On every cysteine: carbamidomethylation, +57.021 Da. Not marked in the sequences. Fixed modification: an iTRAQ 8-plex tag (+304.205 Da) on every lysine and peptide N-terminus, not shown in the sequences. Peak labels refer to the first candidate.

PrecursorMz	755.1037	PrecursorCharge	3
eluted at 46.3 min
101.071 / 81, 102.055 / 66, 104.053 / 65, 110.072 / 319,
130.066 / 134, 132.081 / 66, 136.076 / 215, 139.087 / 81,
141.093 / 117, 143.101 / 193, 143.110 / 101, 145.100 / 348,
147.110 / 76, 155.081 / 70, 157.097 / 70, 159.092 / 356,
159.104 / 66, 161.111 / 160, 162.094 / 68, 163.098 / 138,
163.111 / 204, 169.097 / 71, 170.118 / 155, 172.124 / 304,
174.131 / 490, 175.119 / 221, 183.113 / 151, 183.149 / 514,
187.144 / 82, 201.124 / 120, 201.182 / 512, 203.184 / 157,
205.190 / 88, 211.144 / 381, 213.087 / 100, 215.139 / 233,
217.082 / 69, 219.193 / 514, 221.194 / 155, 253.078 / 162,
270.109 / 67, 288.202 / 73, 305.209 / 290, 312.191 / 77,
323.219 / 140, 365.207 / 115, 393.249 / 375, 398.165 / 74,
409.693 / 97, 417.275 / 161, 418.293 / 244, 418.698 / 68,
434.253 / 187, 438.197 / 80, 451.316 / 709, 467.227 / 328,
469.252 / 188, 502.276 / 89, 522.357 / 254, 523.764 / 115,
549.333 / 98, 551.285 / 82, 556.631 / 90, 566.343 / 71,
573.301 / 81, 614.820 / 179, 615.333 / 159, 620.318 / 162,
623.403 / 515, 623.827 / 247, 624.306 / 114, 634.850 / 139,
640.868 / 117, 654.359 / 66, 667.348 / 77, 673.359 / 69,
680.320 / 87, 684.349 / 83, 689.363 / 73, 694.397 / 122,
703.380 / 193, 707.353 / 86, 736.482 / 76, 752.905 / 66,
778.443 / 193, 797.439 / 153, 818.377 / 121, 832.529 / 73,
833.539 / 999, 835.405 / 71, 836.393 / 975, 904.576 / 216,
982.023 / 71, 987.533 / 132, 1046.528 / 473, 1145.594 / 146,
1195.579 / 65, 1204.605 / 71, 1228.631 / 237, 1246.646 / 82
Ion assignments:
ion	m/z
y1 +K	451.32
y2 +A	522.36
y3 +T	623.40
y4 +I	736.48
y5 +P	833.54
y5^2	417.28
y6 +A	904.58
b1 +E	434.25
b3 +GE	620.32
b4 +S	707.35
b5 +E	836.39
b7 +PL	1046.53
b8 +V	1145.59
b9 +T	1246.65
b5-18	818.38
b9-18	1228.63
internal-PIT	312.19
imm(E)	102.06
Match: EGESEPLVTLAPITAK
Probability: 99%
Share of listed intensity explained: 30%
Backbone bonds with an ion: 13 of 15
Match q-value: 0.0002
Protein: Projectin (C7M84_009914, A0A423T5F8)
Species: Penaeus vannamei
Precursor neutral mass: 2262.289 Da
Order not fixed by the main ion series: G2-E3, P6-L7

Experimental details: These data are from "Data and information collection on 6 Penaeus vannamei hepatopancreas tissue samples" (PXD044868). Sample from Penaeus vannamei. Sample details: material: hepatopancreas; treatment: white spot syndrome virus infection; time: 12 h post infection. Digestion was done with trypsin. Spectra were acquired on Q Exactive HF.